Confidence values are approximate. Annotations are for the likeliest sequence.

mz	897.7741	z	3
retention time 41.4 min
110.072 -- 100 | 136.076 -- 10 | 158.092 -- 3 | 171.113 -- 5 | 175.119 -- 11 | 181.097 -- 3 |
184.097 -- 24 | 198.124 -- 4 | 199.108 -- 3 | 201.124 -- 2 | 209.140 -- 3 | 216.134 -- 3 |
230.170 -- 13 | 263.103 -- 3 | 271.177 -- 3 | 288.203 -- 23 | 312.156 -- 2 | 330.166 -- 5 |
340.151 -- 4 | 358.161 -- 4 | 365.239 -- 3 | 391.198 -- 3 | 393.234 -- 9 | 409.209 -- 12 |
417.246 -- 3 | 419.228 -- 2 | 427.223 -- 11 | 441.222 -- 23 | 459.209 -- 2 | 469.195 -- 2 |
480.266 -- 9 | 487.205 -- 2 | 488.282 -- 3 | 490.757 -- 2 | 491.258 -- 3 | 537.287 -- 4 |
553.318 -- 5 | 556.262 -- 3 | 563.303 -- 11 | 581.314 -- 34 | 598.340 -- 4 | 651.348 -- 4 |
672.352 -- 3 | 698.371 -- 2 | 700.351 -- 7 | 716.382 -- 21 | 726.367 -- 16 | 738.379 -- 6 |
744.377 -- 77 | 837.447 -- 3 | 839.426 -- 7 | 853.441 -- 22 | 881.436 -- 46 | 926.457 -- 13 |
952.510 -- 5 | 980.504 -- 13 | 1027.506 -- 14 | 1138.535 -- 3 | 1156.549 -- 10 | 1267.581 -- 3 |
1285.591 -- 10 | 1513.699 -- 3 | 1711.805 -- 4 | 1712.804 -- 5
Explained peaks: imm(H) 110.072, imm(Y) 136.076, y1-NH3 158.092, int. PT-CO 171.113, y1 175.119, int. PT-H2O 181.097, int. PT 199.108, cleaved tag 230.170, y2-NH3 271.177, y2 288.203, int. TK[Succinyl]-H2O 312.156, int. TK[Succinyl] 330.166, int. K[Succinyl]E-H2O 340.151, int. K[Succinyl]E 358.161, a1 365.239, b1 393.234, y3 417.246, b5 2+ 441.222, int. TK[Succinyl]E 459.209, int. K[Succinyl]EE-H2O 469.195, b2 480.266, int. K[Succinyl]EE 487.205, y4 488.282, b6 2+ 490.757, a3 553.318, int. PTK[Succinyl]E 556.262, b3-H2O 563.303, b3 581.314, y5 651.348, a4 716.382, b4-H2O 726.367, y6 738.379, b4 744.377, y7 839.426, a5 853.441, b5 881.436, y8 926.457, a6 952.510, b6 980.504, y9 1027.506, y10-H2O 1138.535, y10 1156.549, y11-H2O 1267.581, y11 1285.591, y12 1513.699, y14 1711.805, y14 M+1 1712.804
Peptide: [TMT6plex]-YSTYHVPTK[Succinyl]EETSTSYAELR
Confidence in the match: 90%
Theoretical neutral mass: 2690.2914 Da | Mass error: +3.4 ppm | Share of listed intensity explained: 86% | Bonds covered: 18 of 19 | Measured neutral mass: 2690.300 Da

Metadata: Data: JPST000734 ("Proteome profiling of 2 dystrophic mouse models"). The sample derives from Mus musculus. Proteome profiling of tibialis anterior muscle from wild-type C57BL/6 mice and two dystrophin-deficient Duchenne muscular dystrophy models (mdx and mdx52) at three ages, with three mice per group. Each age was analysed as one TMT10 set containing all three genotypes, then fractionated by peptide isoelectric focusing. Conditions of this sample: strain: C57BL/6 background; material: tibialis anterior muscle; health: mixed: healthy and Duchenne muscular dystrophy models; time: 16 weeks of age; multiplexed genotypes: wild type, mdx, mdx52 (3 mice each); fraction: IEF fraction 48. Protease used: trypsin. The mass spectrometer used was Q Exactive, with HCD as the fragmentation method.